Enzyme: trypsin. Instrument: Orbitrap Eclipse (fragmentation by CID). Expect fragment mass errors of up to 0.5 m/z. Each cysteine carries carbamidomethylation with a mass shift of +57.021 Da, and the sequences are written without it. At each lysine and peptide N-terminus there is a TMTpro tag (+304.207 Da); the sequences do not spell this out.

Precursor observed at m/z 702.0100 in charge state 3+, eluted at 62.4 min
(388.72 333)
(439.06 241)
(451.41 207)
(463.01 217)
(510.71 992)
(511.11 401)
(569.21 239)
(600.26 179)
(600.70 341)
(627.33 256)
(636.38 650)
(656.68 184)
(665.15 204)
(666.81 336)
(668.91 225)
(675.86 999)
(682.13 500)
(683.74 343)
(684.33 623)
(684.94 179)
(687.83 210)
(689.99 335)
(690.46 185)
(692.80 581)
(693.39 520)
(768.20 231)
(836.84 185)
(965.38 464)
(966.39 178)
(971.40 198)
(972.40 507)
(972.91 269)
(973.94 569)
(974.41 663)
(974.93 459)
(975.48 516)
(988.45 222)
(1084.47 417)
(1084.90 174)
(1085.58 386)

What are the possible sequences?
AREDEDLSWEHWAR
Assignment confidence: 99%

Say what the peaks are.
510.71 [b6++], 965.38 [b13++], 1084.47 [y8+], 600.70 [y9++], 388.72 [b4++], 569.21 [y4+], 768.20 [b10++], 665.15 [y10++], 971.40 [y7+], 836.84 [b11++]